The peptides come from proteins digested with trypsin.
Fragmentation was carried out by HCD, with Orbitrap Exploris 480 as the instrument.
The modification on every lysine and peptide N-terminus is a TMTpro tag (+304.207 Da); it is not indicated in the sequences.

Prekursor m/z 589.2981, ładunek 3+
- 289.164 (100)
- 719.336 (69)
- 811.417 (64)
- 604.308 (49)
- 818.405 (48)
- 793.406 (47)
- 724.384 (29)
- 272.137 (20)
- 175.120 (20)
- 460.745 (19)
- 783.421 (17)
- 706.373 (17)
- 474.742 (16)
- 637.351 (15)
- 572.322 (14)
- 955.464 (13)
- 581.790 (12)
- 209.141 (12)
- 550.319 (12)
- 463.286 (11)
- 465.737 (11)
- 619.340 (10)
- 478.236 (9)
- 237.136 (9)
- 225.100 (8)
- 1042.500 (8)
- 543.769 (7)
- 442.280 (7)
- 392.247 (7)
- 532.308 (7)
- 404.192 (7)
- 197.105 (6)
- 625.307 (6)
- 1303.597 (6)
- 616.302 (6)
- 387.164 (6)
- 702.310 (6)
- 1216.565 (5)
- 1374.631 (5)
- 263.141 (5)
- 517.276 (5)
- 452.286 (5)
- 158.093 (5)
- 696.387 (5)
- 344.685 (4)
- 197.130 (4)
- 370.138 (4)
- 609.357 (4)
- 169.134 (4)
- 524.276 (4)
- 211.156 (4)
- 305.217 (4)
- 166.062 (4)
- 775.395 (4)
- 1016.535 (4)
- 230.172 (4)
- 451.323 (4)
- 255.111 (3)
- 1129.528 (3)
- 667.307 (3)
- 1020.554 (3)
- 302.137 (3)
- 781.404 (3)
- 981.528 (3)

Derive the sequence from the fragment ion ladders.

Since the precursor at m/z 589.2981 has charge 3+, its neutral mass is 1764.872 Da.

y ions in order from the C-terminus, measured from water plus a proton (19.018):
y1 175.120: +156.102 = R
y2 289.164: +114.044 = N
y3 404.192: +115.028 = D
y4 517.276: +113.084 = L/I
y5 604.308: +87.032 = S
y6 719.336: +115.028 = D
y7 818.405: +99.069 = V
y8 955.464: +137.059 = H
y9 1042.500: +87.036 = S
y10 1129.528: +87.028 = S
y11 1216.565: +87.037 = S
y12 1303.597: +87.032 = S
y13 1374.631: +71.034 = A
Beyond the last y ion, up to the whole peptide (MH+): 391.25 = S with the terminal +304.21

b ladder as read from the N-terminus, with a proton (1.007) as the base:
b1 392.247: +391.240 = S with the terminal +304.21
b2 463.286: +71.039 = A
b3 550.319: +87.033 = S
b4 637.351: +87.032 = S
b5 724.384: +87.033 = S
b6 811.417: +87.033 = S

So the match is SASSSSHVDSIDNR, and its mass works out to 1764.856 Da. Note that the steps do not separate L from I.

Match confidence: 99%
Peak annotations: {"175.120": "y_1", "289.164": "y_2", "404.192": "y_3", "517.276": "y_4", "604.308": "y_5", "719.336": "y_6", "818.405": "y_7", "955.464": "y_8", "478.236": "y_8^2+", "1042.500": "y_9", "1129.528": "y_10", "1216.565": "y_11", "1303.597": "y_12", "1374.631": "y_13", "392.247": "b_1", "463.286": "b_2", "550.319": "b_3", "637.351": "b_4", "724.384": "b_5", "811.417": "b_6", "474.742": "b_7^2+", "524.276": "b_8^2+", "581.790": "b_9^2+", "625.307": "b_10^2+", "158.093": "y_1-NH3", "272.137": "y_2-NH3", "387.164": "y_3-NH3", "702.310": "y_6-NH3", "532.308": "b_3-H2O", "619.340": "b_4-H2O", "706.373": "b_5-H2O", "793.406": "b_6-H2O", "465.737": "b_7-H2O^2+", "616.302": "b_10-H2O^2+", "609.357": "a_4", "696.387": "a_5", "783.421": "a_6", "197.105": "int SH-CO", "209.141": "int HV-CO", "225.100": "int SH", "237.136": "int HV", "302.137": "int VDS", "305.217": "whole tag"}